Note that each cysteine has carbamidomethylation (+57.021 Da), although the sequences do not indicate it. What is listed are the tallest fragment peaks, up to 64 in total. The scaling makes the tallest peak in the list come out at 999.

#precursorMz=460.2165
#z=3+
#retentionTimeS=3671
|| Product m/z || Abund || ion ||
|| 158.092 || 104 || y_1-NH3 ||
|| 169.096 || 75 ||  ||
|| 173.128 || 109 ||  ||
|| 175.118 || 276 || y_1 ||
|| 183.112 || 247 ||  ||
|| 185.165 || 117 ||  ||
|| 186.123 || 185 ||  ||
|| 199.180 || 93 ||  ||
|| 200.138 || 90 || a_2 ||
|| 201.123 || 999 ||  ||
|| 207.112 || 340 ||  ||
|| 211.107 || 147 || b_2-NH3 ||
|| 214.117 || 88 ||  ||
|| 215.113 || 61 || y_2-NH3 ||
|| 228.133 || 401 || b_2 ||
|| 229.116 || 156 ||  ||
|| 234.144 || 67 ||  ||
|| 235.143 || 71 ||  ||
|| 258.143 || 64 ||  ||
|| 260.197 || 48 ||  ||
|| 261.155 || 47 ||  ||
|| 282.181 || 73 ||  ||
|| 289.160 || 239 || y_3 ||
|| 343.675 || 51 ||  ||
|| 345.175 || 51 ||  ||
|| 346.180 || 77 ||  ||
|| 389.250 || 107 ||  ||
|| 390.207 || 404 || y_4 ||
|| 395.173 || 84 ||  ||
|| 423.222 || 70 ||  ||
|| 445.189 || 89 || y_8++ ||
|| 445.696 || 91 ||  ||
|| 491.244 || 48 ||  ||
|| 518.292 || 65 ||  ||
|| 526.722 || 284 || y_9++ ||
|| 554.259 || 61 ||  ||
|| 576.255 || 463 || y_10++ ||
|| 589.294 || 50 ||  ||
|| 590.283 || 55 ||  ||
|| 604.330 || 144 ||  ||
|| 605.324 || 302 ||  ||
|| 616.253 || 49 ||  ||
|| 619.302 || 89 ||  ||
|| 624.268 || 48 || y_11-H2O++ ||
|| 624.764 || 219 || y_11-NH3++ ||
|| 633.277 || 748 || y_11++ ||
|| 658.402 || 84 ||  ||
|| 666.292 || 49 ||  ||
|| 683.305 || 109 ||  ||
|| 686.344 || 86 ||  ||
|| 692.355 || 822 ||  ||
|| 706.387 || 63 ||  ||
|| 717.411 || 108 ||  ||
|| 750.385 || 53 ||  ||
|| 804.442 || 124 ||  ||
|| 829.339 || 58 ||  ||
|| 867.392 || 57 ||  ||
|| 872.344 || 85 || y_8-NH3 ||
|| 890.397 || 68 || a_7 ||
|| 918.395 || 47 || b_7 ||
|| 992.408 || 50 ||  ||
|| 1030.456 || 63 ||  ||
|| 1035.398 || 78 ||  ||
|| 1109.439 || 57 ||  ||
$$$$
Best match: INVYYNEATGGR, carrying a sodium ion in place of a proton (+21.982 Da) at an undetermined site, highly likely

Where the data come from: For digestion, trypsin was used. Instrument of acquisition: Q Exactive.